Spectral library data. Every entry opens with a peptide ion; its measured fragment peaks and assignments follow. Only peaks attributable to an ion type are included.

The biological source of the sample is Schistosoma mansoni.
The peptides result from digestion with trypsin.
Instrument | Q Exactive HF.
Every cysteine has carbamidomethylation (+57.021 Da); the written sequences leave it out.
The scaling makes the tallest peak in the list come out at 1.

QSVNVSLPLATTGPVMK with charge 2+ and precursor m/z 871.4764
1014.5593[1.000] <y10>,1214.6736[0.351] <y12>,129.1020[0.154] <y1-H2O>,632.3452[0.153] <y6>,531.2972[0.152] <y5>,1127.6511[0.146] <y11>,1427.7979[0.135] <y14>,511.2511[0.133] <b5-NH3>,
733.3901[0.128] <y7>,214.1181[0.104] <int. VN>,216.0973[0.096] <b2>,474.2736[0.075] <y4>,804.4303[0.074] <y8>,315.1663[0.047] <b3>,198.0874[0.042] <b2-H2O>,411.1972[0.042] <b4-H2O>,
147.1124[0.040] <y1>,412.1812[0.039] <b4-NH3>,301.1516[0.033] <int. SVN>,429.2069[0.028] <b4>,297.1551[0.027] <b3-H2O>,283.1401[0.025] <int. SVN-H2O>,328.1675[0.024] <int. PVM>,186.1233[0.021] <int. VN-CO>
Confidence: firm, 99%

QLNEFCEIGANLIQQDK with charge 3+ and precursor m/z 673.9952
631.3379[1.000] <y5>,501.2299[0.869] <y4-NH3>,986.5193[0.826] <y9>,147.1121[0.442] <y1>,518.2570[0.436] <y4>,500.2460[0.435] <y4-H2O>,242.1492[0.434] <b2>,858.4651[0.396] <y7>,
339.1649[0.324] <b3-NH3>,390.1963[0.309] <y3>,467.2253[0.282] <b4-H2O>,243.1082[0.278] <int. GAN>,373.1721[0.235] <y3-NH3>,468.2037[0.203] <b4-NH3>,372.1869[0.187] <y3-H2O>,262.1389[0.178] <y2>
Confidence: firm, 99%

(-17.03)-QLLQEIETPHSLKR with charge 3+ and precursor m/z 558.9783
737.4398[1.000] <y6>,967.5272[0.382] <y8>,503.3285[0.255] <y4>,175.1188[0.242] <y1>,838.4875[0.208] <y7>,197.1282[0.121] <a2>,338.2066[0.110] <b3>,640.3887[0.084] <y5>,
225.1229[0.078] <b2>,320.6973[0.055] <y5++>,1080.6091[0.053] <y9>,369.2231[0.050] <y6++>,605.3337[0.050] <y10++>,416.2985[0.039] <y3>
Confidence: firm, 99%

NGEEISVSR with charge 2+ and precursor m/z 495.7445
448.2509[1.000] <y4>,86.0969[0.867] <imm(L/I)>,561.3340[0.834] <y5>,690.3771[0.705] <y6>,72.0815[0.572] <imm(V)>,102.0548[0.427] <imm(E)>,175.1186[0.375] <y1>,84.0445[0.276] <imm(E-H2O)>,
301.1138[0.228] <b3>,672.3655[0.189] <y6-H2O>,172.0718[0.163] <b2>,284.0873[0.114] <b3-NH3>,361.2189[0.112] <y3>,262.1503[0.102] <y2>,87.0559[0.069] <a1>,112.0872[0.069] <imm(R-NH3)>,
144.0773[0.058] <a2>
Confidence: firm, 99%